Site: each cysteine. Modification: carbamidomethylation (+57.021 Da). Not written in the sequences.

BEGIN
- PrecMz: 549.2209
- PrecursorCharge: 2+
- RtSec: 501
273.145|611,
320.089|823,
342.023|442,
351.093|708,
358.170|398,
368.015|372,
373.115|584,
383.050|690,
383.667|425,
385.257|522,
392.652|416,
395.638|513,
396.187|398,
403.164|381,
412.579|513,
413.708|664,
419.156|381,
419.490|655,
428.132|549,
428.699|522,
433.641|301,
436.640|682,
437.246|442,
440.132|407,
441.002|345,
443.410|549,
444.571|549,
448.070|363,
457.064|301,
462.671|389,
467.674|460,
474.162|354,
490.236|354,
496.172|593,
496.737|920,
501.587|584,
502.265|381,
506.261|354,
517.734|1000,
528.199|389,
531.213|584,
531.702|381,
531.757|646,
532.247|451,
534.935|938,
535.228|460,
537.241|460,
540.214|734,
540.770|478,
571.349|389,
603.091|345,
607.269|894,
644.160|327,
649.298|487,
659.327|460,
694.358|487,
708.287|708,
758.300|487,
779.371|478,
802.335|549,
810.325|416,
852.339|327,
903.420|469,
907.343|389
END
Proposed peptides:
- ATDGM(ox)AEACR | 0.60
Fragment assignments:
b5-H2O	474.162
y4	535.228
precursor-H2O^2	540.214
y7	810.325
y8-H2O	907.343

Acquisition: This one is from Caulobacter vibrioides NA1000. Experimental condition: strain: NA1000; medium: PYE. Digestion was done with trypsin. Mass spectrometer: timsTOF Pro.